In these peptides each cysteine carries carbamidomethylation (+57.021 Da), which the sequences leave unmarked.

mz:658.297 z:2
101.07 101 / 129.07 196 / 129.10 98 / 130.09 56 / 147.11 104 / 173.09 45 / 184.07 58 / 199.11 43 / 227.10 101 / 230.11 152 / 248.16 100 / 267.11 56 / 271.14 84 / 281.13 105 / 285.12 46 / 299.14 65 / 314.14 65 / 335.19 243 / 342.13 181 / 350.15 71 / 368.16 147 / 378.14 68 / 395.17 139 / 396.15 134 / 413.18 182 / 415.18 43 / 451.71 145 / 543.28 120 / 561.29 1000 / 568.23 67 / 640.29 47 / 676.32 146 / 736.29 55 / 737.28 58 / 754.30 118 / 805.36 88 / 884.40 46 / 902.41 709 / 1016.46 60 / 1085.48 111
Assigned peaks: nothing assigned
Sequence: no peptide assigned
Precursor neutral mass: 1314.579 Da

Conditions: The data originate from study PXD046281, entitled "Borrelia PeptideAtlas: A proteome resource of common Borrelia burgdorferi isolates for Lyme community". Sample: Borreliella burgdorferi. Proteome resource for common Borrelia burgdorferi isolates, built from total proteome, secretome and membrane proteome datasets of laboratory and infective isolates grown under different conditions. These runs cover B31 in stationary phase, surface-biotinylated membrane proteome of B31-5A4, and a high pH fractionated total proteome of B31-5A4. Experimental condition: run type: fraction series; strain: B31-5A4; extract: total proteome, high pH reversed-phase fractionation; fraction: fraction 6.